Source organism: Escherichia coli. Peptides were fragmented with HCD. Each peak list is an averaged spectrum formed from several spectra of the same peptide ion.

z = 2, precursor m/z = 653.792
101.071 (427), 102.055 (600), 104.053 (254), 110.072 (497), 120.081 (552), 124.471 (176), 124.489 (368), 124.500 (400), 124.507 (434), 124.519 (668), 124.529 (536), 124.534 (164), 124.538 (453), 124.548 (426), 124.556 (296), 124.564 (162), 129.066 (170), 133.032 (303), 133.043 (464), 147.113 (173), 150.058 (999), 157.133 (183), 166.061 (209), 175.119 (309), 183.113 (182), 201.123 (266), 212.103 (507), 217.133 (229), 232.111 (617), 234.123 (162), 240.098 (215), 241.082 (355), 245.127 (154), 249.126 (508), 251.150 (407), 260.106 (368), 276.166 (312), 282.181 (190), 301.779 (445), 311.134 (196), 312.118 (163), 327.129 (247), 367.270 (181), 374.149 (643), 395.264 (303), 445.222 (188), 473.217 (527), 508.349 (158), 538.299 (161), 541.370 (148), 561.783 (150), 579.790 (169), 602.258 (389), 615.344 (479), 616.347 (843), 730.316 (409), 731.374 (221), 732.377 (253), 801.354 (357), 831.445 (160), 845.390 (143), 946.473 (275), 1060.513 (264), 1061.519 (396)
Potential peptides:
- C[Carbamidomethyl]VNVEQAQEVM: 99%
Mods: carbamidomethylation on C1; Theoretical neutral mass: 1305.5693 Da; Share of listed intensity explained: 31%; Order not shown by the fragments: C1-V2, Q8-E9
Fragment assignments:
immonium Q 101.07
immonium E 102.06
immonium M 104.05
a1 133.04
y1 150.06
a2 232.11
y2 249.13
b2 260.11
b3 374.15
a4 445.22
b4 473.22
b5 602.26
b6 730.32
b7 801.35